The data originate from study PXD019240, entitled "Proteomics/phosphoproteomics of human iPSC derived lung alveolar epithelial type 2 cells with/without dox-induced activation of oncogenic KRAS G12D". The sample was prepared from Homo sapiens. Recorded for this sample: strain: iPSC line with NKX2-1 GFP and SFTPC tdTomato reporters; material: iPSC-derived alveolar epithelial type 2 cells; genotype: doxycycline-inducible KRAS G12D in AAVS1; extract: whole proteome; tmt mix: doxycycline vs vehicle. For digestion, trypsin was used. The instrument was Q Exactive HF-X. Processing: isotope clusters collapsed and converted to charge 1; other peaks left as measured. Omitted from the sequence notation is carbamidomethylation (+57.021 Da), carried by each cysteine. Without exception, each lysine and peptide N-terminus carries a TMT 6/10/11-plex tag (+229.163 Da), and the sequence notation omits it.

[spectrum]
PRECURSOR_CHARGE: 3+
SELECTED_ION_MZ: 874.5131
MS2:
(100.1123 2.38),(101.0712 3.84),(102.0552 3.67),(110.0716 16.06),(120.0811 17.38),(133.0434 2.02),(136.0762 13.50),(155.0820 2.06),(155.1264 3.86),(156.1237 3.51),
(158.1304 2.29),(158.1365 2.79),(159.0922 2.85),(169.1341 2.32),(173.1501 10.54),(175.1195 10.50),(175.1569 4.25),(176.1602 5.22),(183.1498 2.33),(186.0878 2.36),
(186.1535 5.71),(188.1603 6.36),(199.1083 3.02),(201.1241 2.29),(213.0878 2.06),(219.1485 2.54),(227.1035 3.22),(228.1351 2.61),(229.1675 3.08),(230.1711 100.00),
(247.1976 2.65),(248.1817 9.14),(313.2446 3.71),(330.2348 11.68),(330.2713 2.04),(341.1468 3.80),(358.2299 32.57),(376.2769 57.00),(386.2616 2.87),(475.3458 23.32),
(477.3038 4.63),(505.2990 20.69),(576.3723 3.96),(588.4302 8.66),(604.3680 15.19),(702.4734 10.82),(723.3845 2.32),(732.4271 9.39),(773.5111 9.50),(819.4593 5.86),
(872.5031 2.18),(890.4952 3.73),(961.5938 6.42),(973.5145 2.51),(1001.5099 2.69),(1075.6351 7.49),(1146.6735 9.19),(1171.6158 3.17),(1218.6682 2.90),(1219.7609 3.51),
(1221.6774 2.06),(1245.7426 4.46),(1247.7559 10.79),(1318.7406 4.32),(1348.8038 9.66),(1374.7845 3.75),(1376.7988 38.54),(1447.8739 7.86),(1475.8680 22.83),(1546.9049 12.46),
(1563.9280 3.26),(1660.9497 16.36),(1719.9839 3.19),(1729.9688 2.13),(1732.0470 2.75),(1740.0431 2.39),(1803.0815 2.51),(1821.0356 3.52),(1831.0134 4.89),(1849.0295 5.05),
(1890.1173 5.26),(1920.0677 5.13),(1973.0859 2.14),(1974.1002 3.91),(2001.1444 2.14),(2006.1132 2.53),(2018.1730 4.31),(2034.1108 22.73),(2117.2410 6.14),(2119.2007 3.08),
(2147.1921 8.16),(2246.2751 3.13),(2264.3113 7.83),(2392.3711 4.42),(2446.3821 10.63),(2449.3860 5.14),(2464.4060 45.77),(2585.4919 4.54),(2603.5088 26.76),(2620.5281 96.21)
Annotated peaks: 376.28 = y1+ +K; 475.35 = y2+ +V; 588.43 = y3+ +L; 702.47 = y4+ +N; 773.51 = y5+ +A; 961.59 = y7+ +ST; 1075.64 = y8+ +N; 1146.67 = y9+ +A; 1245.74 = y10+ +V; 1374.78 = y11+ +E; 1732.05 = y12+ +K; 1803.08 = y13+ +A; 1890.12 = y14+ +S; 2018.17 = y15+ +Q; 2117.24 = y16+ +V; 2264.31 = y17+ +F; 358.23 = b1+ +Q; 505.30 = b2+ +F; 604.37 = b3+ +V; 732.43 = b4+ +Q; 819.46 = b5+ +S; 890.50 = b6+ +A; 1247.76 = b7+ +K; 1376.80 = b8+ +E; 1475.87 = b9+ +V; 1546.90 = b10+ +A; 1660.95 = b11+ +N; 1849.03 = b13+ +ST; 1920.07 = b14+ +A; 2034.11 = b15+ +N; 2147.19 = b16+ +L; 2246.28 = b17+ +V; 2001.14 = y15-NH3+; 1729.97 = b12-H2O+; 1831.01 = b13-H2O+; 330.23 = a1+; 477.30 = a2+; 576.37 = a3+; 1219.76 = a7+; 1348.80 = a8+; 1447.87 = a9+; 1821.04 = a13+; 2006.11 = a15+; 2119.20 = a16+; 186.09 = internal-AN; 228.14 = internal-VQ; 101.07 = imm. Q; 102.06 = imm. E; 120.08 = imm. F; 230.17 = whole tag
Likeliest peptide: QFVQSAKEVANSTANLVK (99%)
Modifications: only the fixed ones; Chemical formula: C108[13C]12H200N27[15N]3O34; Calculated mass: 2620.5157 Da; Precursor error: +0.7 ppm; Bond coverage: 16 of 17; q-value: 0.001; Neutral mass: 2620.517 Da